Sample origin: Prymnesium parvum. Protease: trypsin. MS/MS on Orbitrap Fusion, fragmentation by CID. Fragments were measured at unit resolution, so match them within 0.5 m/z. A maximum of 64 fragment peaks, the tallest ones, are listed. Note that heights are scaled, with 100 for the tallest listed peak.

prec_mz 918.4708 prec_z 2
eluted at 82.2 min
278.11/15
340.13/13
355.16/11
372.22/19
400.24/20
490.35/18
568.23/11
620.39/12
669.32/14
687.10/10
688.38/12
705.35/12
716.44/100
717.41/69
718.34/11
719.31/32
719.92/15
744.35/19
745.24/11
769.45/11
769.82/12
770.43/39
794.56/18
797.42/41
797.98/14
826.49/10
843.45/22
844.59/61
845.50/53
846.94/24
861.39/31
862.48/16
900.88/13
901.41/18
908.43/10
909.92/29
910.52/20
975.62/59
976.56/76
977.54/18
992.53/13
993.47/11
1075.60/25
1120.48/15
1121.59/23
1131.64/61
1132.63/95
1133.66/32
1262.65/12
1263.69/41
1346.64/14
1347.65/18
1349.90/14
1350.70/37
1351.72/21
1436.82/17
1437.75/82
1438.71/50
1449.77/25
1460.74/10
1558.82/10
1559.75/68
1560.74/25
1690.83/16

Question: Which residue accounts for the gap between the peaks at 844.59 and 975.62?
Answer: Spacing 131.03 -> methionine (M), residue mass 131.04.

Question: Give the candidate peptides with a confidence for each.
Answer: SGVGVSSMGVMKPELVMK
Confidence: very high

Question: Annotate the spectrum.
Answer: y2 = 278.11 | a5 = 372.22 | b5 = 400.24 | y4 = 490.35 | b8 = 705.35 | y6 = 716.44 | y13^2 = 719.31 | b9-H2O = 744.35 | b9-H2O iso1 = 745.24 | y7-H2O = 826.49 | b10-H2O = 843.45 | y7 = 844.59 | b10 = 861.39 | b10 iso1 = 862.48 | y8 = 975.62 | b11 = 992.53 | b12 = 1120.48 | y10 = 1131.64 | y11 = 1262.65 | b14 = 1346.64 | y12 = 1349.90 | y13 = 1436.82 | b16 = 1558.82

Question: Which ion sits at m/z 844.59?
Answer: It is y7 at m/z 844.59: the last 7 residues (KPELVMK), charge 1+.

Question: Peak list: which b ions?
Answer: b5, b8, b10, b11, b12, b14 and b16.